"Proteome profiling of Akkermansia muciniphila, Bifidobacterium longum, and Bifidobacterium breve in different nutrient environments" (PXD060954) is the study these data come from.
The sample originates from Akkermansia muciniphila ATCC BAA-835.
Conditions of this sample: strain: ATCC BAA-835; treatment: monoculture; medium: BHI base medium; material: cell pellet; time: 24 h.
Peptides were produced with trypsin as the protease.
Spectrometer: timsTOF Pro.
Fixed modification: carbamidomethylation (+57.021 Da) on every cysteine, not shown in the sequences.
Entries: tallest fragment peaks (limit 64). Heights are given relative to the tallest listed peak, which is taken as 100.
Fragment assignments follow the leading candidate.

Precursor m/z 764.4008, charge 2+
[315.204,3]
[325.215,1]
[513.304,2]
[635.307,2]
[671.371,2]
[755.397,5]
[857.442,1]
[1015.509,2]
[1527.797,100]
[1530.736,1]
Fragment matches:
mz,ion
315.204,y3
513.304,y5
671.371,y7
857.442,b7
1015.509,b9
635.307,y12-NH3²⁺
755.397,parent-H2O²⁺
1527.797,parent
Peptide call: KLQETEQGTPTPAK
Conf.: 60%
Could also be: anything else (confidence 40%)
Measured neutral mass: 1526.787 Da